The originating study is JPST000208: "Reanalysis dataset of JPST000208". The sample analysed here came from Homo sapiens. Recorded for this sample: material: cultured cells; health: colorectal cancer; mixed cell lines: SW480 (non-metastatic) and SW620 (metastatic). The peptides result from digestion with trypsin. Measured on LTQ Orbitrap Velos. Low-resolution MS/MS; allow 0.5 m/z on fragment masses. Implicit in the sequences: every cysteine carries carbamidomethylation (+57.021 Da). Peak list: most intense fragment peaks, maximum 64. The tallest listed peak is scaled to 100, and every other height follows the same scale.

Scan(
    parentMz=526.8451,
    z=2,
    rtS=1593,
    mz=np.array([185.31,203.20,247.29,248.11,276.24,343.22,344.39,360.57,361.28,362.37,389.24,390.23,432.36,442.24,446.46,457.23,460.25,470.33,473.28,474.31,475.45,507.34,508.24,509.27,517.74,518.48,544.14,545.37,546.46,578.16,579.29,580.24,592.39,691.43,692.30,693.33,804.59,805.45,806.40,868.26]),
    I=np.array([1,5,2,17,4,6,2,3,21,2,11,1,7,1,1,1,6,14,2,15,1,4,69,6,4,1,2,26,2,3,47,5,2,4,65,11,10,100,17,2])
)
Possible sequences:
1) KSLHLLLTK: 65%
2) another sequence or form: 35%
Neutral mass: 1051.676 Da
Assignments: [(248.11, "y2 +TK"), (361.28, "y3 +L"), (474.31, "y4 +L"), (579.29, "b5"), (692.30, "b6 +L"), (805.45, "b7 +L"), (343.22, "y3-18"), (517.74, "parent-18^2"), (362.37, "y3+i"), (475.45, "y4+i"), (580.24, "b5+i"), (693.33, "b6+i"), (806.40, "b7+i")]